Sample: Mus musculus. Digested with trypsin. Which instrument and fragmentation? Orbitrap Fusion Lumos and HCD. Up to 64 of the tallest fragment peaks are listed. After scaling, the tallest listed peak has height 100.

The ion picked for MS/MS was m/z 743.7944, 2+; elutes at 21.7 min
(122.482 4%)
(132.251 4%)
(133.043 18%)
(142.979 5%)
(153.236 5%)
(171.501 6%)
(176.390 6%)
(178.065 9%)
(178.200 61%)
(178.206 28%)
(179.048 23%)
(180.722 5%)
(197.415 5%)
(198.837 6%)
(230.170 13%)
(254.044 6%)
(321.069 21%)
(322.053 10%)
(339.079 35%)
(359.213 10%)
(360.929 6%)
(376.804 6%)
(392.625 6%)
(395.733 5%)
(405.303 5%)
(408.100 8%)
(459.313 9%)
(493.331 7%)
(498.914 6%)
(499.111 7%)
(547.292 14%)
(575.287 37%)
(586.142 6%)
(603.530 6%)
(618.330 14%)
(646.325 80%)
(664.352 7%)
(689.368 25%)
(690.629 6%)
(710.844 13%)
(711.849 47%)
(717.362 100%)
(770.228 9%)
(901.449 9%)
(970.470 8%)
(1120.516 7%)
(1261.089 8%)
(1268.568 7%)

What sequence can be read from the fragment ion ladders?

Precursor at m/z 743.7944 and 2+, hence neutral mass 1485.574 Da.

Beginning at water plus a proton (19.018), read the y ions from the C-terminus:
y1 179.048: +160.030 = C(+57.02)
y2 339.079: +160.031 = C(+57.02)
y3 499.111: +160.032 = C(+57.02)
y4 586.142: +87.031 = S
y6 770.228: +184.086 = maybe P + S; order not shown
From the final y ion to the full peptide (MH+): 716.35 = an unassigned stretch

b series, N-terminal end first, starting from the mass of a proton (1.007):
b1 359.213: +358.206 = E with the terminal +229.16
b3 575.287: +216.074 = maybe D + T, or E + S; order not shown
b4 646.325: +71.038 = A
b5 717.362: +71.037 = A
b7 901.449: +184.087 = maybe P + S; order not shown

That gives [+229.1629]-E<gap 216.074>AA<gap 184.087>SC[+57.0215]C[+57.0215]C[+57.0215]; these steps do not settle the rest.

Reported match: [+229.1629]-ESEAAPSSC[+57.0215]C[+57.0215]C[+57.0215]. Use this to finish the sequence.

Gap 216.074 -> SE (216.075)
Gap 184.087 -> PS (184.085)
Its calculated mass is 1485.574 Da, and the precursor gives 1485.574.

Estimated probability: 99%
Explained peaks:
133.04  imm C(cam)
179.05  y1
230.17  intact tag
321.07  y2-H2O
339.08  y2
359.21  b1
408.10  int. SC[+57.0215]C[+57.0215]
499.11  y3
547.29  a3
575.29  b3
586.14  y4
618.33  a4
646.33  b4
689.37  a5
717.36  b5
770.23  y6
901.45  b7
970.47  b8-H2O